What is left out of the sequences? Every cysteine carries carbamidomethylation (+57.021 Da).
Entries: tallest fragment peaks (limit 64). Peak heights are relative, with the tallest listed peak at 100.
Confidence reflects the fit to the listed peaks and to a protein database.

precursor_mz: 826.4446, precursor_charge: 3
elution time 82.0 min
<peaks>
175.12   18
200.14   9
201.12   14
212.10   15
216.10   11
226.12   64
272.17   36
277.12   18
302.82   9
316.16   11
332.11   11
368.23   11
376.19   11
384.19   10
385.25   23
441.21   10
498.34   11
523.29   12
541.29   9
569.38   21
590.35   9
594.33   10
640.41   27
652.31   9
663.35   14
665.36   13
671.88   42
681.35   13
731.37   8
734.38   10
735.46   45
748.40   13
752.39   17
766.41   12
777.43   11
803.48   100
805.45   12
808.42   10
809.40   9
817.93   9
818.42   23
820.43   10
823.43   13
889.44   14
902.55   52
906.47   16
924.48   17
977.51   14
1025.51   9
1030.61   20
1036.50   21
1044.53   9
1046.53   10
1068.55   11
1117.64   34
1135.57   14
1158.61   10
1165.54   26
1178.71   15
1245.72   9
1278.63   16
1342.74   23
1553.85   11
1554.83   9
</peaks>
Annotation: 175.12 -> y_1, 272.17 -> y_2, 385.25 -> y_3, 498.34 -> y_4, 569.38 -> y_5, 640.41 -> y_6, 803.48 -> y_7, 902.55 -> y_8, 1030.61 -> y_9, 1117.64 -> y_10, 1342.74 -> y_13, 671.88 -> y_13++, 1553.85 -> y_15, 777.43 -> y_15++, 384.19 -> b_4, 681.35 -> b_7, 752.39 -> b_8, 823.43 -> b_9, 924.48 -> b_10, 1135.57 -> b_12, 368.23 -> y_3-NH3, 663.35 -> b_7-H2O, 734.38 -> b_8-H2O, 906.47 -> b_10-H2O, 820.43 -> parent-H2O+++, 201.12 -> int SL, 212.10 -> int PN, 216.10 -> int SQ, 226.12 -> int PQ, 441.21 -> int PGASQ, 523.29 -> int PQPSL
Rank 1: SAPQPSLAATPNPGASQVYAALLPR, confident, 99%
Elemental formula: C110H177N31O34; Monoisotopic mass: 2476.3074 Da; Backbone bonds with an ion: 16 of 24; Protein match: Xylulose kinase (Xylb, Q3TNA1); Neutral mass: 2476.312 Da; Residues the ladder does not order: S1-Q4, P5-L7, P11-N12, P13-A15

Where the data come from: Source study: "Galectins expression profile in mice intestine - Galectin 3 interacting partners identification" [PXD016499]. The sample analysed here came from Mus musculus. Recorded for this sample: strain: C57BL/6; material: jejunum enterocytes. Proteins were cut into peptides with trypsin. Frag. method: HCD.